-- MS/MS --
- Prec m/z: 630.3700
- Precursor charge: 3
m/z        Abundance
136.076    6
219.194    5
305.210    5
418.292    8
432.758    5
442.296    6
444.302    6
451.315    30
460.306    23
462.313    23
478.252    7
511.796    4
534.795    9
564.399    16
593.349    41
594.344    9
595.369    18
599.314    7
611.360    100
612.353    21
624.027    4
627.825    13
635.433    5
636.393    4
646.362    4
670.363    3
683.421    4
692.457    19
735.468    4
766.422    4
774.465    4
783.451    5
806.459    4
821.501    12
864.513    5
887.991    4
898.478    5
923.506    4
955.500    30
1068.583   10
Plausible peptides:
* (+304.21)-TYTLDGIEGALK(+304.21) 99%
Mods: an iTRAQ 8-plex tag on the N-terminus and an iTRAQ 8-plex tag on K12; Error: +6.1 ppm; Share of listed intensity explained: 30%; Bonds covered: 9 of 11; Precursor neutral mass: 1888.088 Da; Cleavage: one end was not made by the enzyme; Order not shown by the fragments: T1-T3
Annotated peaks:
m/z 451.315: y1
m/z 955.500: b6
m/z 692.457: y4
m/z 564.399: y2
m/z 821.501: y5
m/z 1068.583: b7
m/z 136.076: Y immonium
m/z 305.210: tag ion
m/z 635.433: y3
m/z 783.451: b4
m/z 898.478: b5
m/z 670.363: b3

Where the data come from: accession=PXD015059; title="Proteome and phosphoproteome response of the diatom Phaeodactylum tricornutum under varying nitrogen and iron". Species sampled: Phaeodactylum tricornutum. Sample conditions: material: cells. Proteins were subjected to digestion with trypsin. Run on LTQ Orbitrap Velos.